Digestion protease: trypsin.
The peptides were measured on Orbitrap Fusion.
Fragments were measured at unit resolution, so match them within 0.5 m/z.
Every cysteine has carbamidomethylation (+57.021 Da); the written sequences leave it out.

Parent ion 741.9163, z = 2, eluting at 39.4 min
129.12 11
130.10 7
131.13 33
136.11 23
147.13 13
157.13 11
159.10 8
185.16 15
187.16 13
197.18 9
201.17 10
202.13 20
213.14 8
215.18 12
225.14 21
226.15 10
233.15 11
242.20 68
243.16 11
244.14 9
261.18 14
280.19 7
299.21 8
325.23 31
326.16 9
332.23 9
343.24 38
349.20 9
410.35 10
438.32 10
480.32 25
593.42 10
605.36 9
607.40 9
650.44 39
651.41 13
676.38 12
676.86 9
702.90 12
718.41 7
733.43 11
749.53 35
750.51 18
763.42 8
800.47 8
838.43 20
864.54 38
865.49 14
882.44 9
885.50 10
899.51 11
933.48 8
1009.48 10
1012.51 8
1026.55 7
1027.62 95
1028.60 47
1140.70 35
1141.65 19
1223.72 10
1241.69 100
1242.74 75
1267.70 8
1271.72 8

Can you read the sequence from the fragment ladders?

Neutral mass 1481.818 Da (precursor m/z 741.9163, 2+).

We read the y series from the C-terminus, starting from water plus a proton (19.018):
y1 147.13: +128.11 = K/Q
y? 480.32: +333.19 = a gap that may be F + W, or M(+15.99) + W (this step gives no order)
y? 593.42: +113.10 = L/I
y? 650.44: +57.02 = G
y? 749.53: +99.09 = V
y? 864.54: +115.01 = D
y? 1027.62: +163.08 = Y
y? 1140.70: +113.08 = L/I
y? 1241.69: +100.99 = T
Last y ion to MH+: 241.14 = a gap that may be K/Q + L/I (this step gives no order)

b series, reading in from the N-terminus, initial value a proton (1.007):
b2 242.20: +241.19 = a gap that may be K/Q + L/I (this step gives no order)
b3 343.24: +101.04 = T
b? 1223.72: +880.48 = a gap of unknown composition
From: last b ion; to: whole peptide (MH+ - H2O); difference: 241.09 = a gap that may be K/Q + L/I (this step gives no order)

Between the cleavages of b 1223.72 and y 480.32, by the precursor mass: 220.21 = a gap that may be G + Y (this step gives no order)
Between the cleavages of b 1223.72 and y 147.13, by the precursor mass: 112.98 = L/I

Partial sequence: <gap 241.19>TLYDVGL<gap 220.21>L(K/Q). Any L could be I.

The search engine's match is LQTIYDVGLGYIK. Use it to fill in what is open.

LQ weighs 241.143, for the gap of 241.19.
GY weighs 220.085, for the gap of 220.21.
Calculated mass 1481.813 Da; observed 1481.818 Da.

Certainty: 0.99
Assigned peaks: 129.12 = y1-H2O | 136.11 = immonium Y | 147.13 = y1 | 225.14 = b2-NH3 | 242.20 = b2 | 325.23 = b3-H2O | 343.24 = b3 | 438.32 = b4-H2O | 480.32 = y4 | 593.42 = y5 | 650.44 = y6 | 651.41 = y6 13C | 749.53 = y7 | 750.51 = y7 13C | 864.54 = y8 | 865.49 = y8 13C | 1027.62 = y9 | 1028.60 = y9 13C | 1140.70 = y10 | 1141.65 = y10 13C | 1223.72 = b11 | 1241.69 = y11 | 1242.74 = y11 13C